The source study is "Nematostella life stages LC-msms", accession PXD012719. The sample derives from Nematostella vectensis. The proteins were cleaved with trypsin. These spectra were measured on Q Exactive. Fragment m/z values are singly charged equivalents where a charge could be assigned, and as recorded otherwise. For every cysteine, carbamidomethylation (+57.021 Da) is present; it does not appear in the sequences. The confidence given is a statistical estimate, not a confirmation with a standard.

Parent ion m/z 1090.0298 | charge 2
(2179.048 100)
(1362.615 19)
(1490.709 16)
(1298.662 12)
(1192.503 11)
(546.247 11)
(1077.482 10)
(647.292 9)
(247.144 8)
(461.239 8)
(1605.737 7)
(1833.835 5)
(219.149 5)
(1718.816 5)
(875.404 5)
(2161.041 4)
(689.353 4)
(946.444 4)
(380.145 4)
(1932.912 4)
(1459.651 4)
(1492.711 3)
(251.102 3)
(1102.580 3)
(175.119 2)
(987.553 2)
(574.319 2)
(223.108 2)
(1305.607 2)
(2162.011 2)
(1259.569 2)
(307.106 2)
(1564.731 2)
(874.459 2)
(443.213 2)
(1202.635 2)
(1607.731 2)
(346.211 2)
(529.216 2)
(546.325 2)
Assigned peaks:
* 175.119 = y1+ +R
* 546.247 = y4+ +PNC
* 647.292 = y5+ +T
* 875.404 = y7+ +EV
* 946.444 = y8+ +A
* 1077.482 = y9+ +M
* 1192.503 = y10+ +D
* 1305.607 = y11+ +I
* 1362.615 = y12+ +G
* 1490.709 = y13+ +K
* 1605.737 = y14+ +D
* 1718.816 = y15+ +I
* 1833.835 = y16+ +D
* 1932.912 = y17+ +V
* 247.144 = b2+ +FV
* 346.211 = b3+ +V
* 461.239 = b4+ +D
* 574.319 = b5+ +I
* 689.353 = b6+ +D
* 874.459 = b8+ +KG
* 987.553 = b9+ +I
* 1102.580 = b10+ +D
* 529.216 = y4-NH3+
* 219.149 = a2+
* 546.325 = a5+
* 2179.048 = prec+
* 443.213 = VDID internal
Top candidate: FVVDIDKGIDMAEVTPNCR - 0.99
Modifications: only the fixed ones; Explained intensity: 85%; Cleavages seen: 14 of 18; Protein: 26S proteasome regulatory subunit 8 (NEMVEDRAFT_v1g196829, A7RGH4); Residues: 87-105; Taxon: Nematostella vectensis; Order not shown by the fragments: F1-V2, E13-V14, P16-C18